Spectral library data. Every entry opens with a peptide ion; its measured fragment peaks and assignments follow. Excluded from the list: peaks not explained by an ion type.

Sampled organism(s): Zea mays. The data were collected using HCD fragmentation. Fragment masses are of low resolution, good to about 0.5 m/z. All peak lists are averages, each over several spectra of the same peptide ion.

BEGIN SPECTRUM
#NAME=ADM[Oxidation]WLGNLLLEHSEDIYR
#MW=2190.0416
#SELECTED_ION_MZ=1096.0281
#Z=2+
1) m/z 136.09, y 54, assignment Imm-Y
2) m/z 175.16, y 69, assignment y(1)
3) m/z 187.16, y 42, assignment b(2)
4) m/z 334.10, y 100, assignment b(3)
5) m/z 338.07, y 40, assignment y(2)
6) m/z 451.24, y 78, assignment y(3)
7) m/z 782.37, y 45, assignment y(6)
8) m/z 919.40, y 68, assignment y(7)
9) m/z 1048.49, y 77, assignment y(8)
10) m/z 1049.54, y 47, assignment y(8) M+1
11) m/z 1161.57, y 54, assignment y(9)
12) m/z 1274.64, y 60, assignment y(10)
13) m/z 1275.66, y 41, assignment y(10) M+1
14) m/z 1558.72, y 69, assignment y(13)
15) m/z 1559.87, y 51, assignment y(13) M+1
END SPECTRUM
Confidence in the match: high

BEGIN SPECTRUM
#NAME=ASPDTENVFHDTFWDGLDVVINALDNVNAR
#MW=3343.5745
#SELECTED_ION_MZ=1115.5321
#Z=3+
1) m/z 175.20, y 13, assignment y(1)
2) m/z 360.23, y 17, assignment y(3)
3) m/z 401.26, y 14, assignment y(7)^2
4) m/z 573.46, y 53, assignment y(5)
5) m/z 574.44, y 15, assignment y(5) M+1
6) m/z 688.46, y 43, assignment y(6)
7) m/z 689.45, y 15, assignment y(6) M+1
8) m/z 801.55, y 52, assignment y(7)
9) m/z 802.68, y 35, assignment y(7) M+1
10) m/z 872.61, y 37, assignment y(8)
11) m/z 873.63, y 22, assignment y(8) M+1
12) m/z 910.69, y 15, assignment b(16)^2
13) m/z 969.56, y 15, assignment y(9)-NH3
14) m/z 986.63, y 99, assignment y(9)
15) m/z 987.61, y 42, assignment y(9) M+1
16) m/z 1024.81, y 25, assignment b(18)^2
17) m/z 1082.67, y 12, assignment y(10)-NH3
18) m/z 1099.67, y 100, assignment y(10)
19) m/z 1100.69, y 57, assignment y(10) M+1
20) m/z 1198.75, y 63, assignment y(11)
21) m/z 1199.75, y 36, assignment y(11) M+1
22) m/z 1297.78, y 17, assignment y(12)
23) m/z 1412.87, y 21, assignment y(13)
24) m/z 1413.84, y 15, assignment y(13) M+1
25) m/z 1461.74, y 15, assignment b(13)
END SPECTRUM
Confidence in the match: high